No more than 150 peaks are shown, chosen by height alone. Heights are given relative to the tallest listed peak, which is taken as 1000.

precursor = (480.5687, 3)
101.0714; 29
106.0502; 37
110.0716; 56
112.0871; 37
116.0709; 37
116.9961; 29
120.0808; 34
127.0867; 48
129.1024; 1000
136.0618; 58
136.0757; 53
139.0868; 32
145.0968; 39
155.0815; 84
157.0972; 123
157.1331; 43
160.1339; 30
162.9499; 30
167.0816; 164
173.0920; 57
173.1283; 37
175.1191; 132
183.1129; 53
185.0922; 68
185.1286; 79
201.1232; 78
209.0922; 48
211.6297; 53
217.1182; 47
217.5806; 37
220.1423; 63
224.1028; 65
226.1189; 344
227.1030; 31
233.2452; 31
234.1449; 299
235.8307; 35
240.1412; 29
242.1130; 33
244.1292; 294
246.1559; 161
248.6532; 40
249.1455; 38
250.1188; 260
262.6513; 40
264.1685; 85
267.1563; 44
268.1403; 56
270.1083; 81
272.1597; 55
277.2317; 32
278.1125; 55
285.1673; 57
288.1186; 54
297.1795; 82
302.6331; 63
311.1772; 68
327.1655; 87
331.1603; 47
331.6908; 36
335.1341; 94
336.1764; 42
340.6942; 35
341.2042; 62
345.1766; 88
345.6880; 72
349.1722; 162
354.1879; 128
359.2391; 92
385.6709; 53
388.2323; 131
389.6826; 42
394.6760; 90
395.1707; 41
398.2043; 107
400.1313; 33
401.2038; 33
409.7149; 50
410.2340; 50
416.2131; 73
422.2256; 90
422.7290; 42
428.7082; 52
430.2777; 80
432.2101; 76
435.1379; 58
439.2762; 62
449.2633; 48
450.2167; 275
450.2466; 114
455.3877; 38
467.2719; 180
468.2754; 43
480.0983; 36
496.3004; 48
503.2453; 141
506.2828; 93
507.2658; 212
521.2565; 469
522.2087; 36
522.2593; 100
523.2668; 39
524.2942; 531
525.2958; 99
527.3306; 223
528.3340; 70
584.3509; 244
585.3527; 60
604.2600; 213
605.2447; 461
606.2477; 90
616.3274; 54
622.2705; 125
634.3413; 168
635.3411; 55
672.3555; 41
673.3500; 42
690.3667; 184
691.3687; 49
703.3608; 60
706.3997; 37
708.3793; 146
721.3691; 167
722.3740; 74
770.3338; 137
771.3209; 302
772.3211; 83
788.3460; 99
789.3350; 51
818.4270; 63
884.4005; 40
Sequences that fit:
1. QRS[+79.9663]LGPSLATDKS [0.99]
Modified residues: phosphorylation on S3; Elemental formula: C56H99N18O24P; Calculated mass: 1438.6817 Da; Precursor error: +1.8 ppm; Matched intensity: 44%; Cleavages seen: 9 of 12; Organism: Homo sapiens; Neutral mass: 1438.684 Da; Stretches of unproven order: Q1-R2, S3-G5
Peak identities: 106.0502: y_1, 234.1449: y_2, 349.1722: y_3, 450.2167: y_4, 521.2565: y_5, 634.3413: y_6, 721.3691: y_7, 818.4270: y_8, 409.7149: y_8^2, 285.1673: b_2, 622.2705: b_5, 217.1182: y_2-NH3, 331.1603: y_3-H2O, 432.2101: y_4-H2O, 503.2453: y_5-H2O, 616.3274: y_6-H2O, 703.3608: y_7-H2O, 401.2038: y_8-NH3^2, 267.1563: b_2-H2O, 268.1403: b_2-NH3, 354.1879: b_3-H3PO4, 435.1379: b_3-NH3, 217.5806: b_3-H2O^2, 467.2719: b_4-H3PO4, 524.2942: b_5-H3PO4, 604.2600: b_5-H2O, 605.2447: b_5-NH3, 262.6513: b_5-H3PO4^2, 302.6331: b_5-H2O^2, 311.1772: b_6-H3PO4^2, 708.3793: b_7-H3PO4, 788.3460: b_7-H2O, 789.3350: b_7-NH3, 394.6760: b_7-H2O^2, 395.1707: b_7-NH3^2, 101.0714: a_1, 224.1028: internal GPS-H2O, 242.1130: internal GPS, 270.1083: internal ATD-H2O, 272.1597: internal SLA, 288.1186: internal ATD, 327.1655: internal TDK-H2O, 345.1766: internal TDK, 416.2131: internal ATDK, 112.0871: Imm-R-NH3, 468.2754: b_4-H3PO4 M+1, 522.2593: y_5 M+1, 523.2668: y_5 M+2, 525.2958: b_5-H3PO4 M+1, 606.2477: b_5-NH3 M+1, 635.3411: y_6 M+1, 722.3740: y_7 M+1

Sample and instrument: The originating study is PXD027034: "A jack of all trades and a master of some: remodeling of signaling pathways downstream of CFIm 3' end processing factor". The sample was prepared from Homo sapiens. Recorded for this sample: material: cultured cells (cell line). Instrument = Q Exactive HF.